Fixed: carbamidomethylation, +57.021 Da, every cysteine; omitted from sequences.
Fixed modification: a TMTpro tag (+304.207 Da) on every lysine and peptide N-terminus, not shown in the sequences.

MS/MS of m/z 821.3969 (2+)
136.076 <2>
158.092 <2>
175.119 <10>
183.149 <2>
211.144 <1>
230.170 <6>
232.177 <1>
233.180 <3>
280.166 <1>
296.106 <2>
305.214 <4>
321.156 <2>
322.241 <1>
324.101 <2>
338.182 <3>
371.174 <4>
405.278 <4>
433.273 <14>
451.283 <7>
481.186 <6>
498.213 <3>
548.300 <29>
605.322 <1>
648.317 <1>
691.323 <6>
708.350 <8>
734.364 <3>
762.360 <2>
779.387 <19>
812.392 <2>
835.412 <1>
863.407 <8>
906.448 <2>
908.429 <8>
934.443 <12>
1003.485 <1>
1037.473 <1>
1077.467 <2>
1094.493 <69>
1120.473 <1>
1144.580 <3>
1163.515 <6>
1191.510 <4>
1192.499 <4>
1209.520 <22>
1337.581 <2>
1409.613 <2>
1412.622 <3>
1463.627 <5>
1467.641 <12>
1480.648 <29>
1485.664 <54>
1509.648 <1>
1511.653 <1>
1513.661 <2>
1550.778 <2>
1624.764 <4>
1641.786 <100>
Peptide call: QN[Deamidated]GEEAPICYR 99%
Modified residues: deamidation on N2
Precursor error: +0.2 ppm
Share of listed intensity explained: 72%
Bond coverage: 9 of 10
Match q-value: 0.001
Precursor neutral mass: 1640.779 Da
Order not shown by the fragments: P7-I8
Peak labels:
136.076 <2> [immonium Y]
158.092 <2> [y1-NH3]
175.119 <10> [y1]
183.149 <2> [PI-CO internal]
211.144 <1> [PI internal]
230.170 <6> [?]
232.177 <1> [?]
233.180 <3> [?]
280.166 <1> [?]
296.106 <2> [CY-CO internal]
305.214 <4> [whole tag]
321.156 <2> [y2-NH3]
322.241 <1> [?]
324.101 <2> [CY internal]
338.182 <3> [y2]
371.174 <4> [PIC internal]
405.278 <4> [a1]
433.273 <14> [b1]
451.283 <7> [?]
481.186 <6> [y3-NH3]
498.213 <3> [y3]
548.300 <29> [b2]
605.322 <1> [b3]
648.317 <1> [?]
691.323 <6> [y5-NH3]
708.350 <8> [y5]
734.364 <3> [b4]
762.360 <2> [y6-NH3]
779.387 <19> [y6]
812.392 <2> [parent-H2O++]
835.412 <1> [a5]
863.407 <8> [b5]
906.448 <2> [a6]
908.429 <8> [y7]
934.443 <12> [b6]
1003.485 <1> [?]
1037.473 <1> [y8]
1077.467 <2> [y9-NH3]
1094.493 <69> [y9]
1120.473 <1> [?]
1144.580 <3> [b8]
1163.515 <6> [?]
1191.510 <4> [y10-H2O]
1192.499 <4> [y10-NH3]
1209.520 <22> [y10]
1337.581 <2> [?]
1409.613 <2> [?]
1412.622 <3> [?]
1463.627 <5> [?]
1467.641 <12> [?]
1480.648 <29> [?]
1485.664 <54> [?]
1509.648 <1> [?]
1511.653 <1> [?]
1513.661 <2> [?]
1550.778 <2> [?]
1624.764 <4> [?]
1641.786 <100> [parent]

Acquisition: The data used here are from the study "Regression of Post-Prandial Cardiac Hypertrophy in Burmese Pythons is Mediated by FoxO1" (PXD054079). Sample source (organism): Python bivittatus. Sample conditions: material: heart ventricle tissue; mixed: pooled feeding timepoints (TMT multiplex). The protein sample was treated with trypsin for digestion. Note that the instrument was Q Exactive HF-X. The peak lists were processed by MaxQuant, which moves fragments of known charge to their 1+ m/z.